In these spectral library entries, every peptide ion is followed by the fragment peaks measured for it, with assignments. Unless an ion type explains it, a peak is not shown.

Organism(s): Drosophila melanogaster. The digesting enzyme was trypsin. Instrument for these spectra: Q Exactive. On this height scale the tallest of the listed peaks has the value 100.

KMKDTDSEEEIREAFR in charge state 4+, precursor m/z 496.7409
[
158.092 ; intensité 4 y1-NH3
175.119 ; intensité 28 y1
189.086 ; intensité 10 int. DT-CO
199.070 ; intensité 2 int. DT-H2O
217.081 ; intensité 11 int. DT
243.622 ; intensité 3 b4-NH3++
260.143 ; intensité 3 b2
322.187 ; intensité 5 y2
339.686 ; intensité 3 y5++
351.659 ; intensité 15 b6-NH3++
375.168 ; intensité 5 int. MKD
393.224 ; intensité 11 y3
396.229 ; intensité 49 y6++
460.202 ; intensité 4 int. KDTD
460.750 ; intensité 26 y7++
485.254 ; intensité 3 b4-H2O
488.237 ; intensité 16 b12+++
492.235 ; intensité 3 parent-H2O++++
492.484 ; intensité 24 parent-NH3++++
492.736 ; intensité 20 parent-NH3++++ isotope
522.263 ; intensité 6 y4
525.272 ; intensité 76 y8++
575.603 ; intensité 7 y14+++
580.786 ; intensité 19 y9-H2O++
587.288 ; intensité 3 b5-NH3
589.792 ; intensité 45 y9++
619.287 ; intensité 16 y15+++
624.302 ; intensité 4 y10-H2O++
633.308 ; intensité 100 y10++
661.346 ; intensité 8 y5-NH3
681.820 ; intensité 3 y11-H2O++
690.817 ; intensité 27 y11++
702.309 ; intensité 3 b6-NH3
719.342 ; intensité 3 b6
741.347 ; intensité 20 y12++
774.429 ; intensité 5 y6-NH3
789.856 ; intensité 11 y13-H2O++
798.857 ; intensité 44 y13++
854.395 ; intensité 3 y14-NH3++
862.899 ; intensité 8 y14++
903.463 ; intensité 3 y7-NH3
]
Match probability: 99%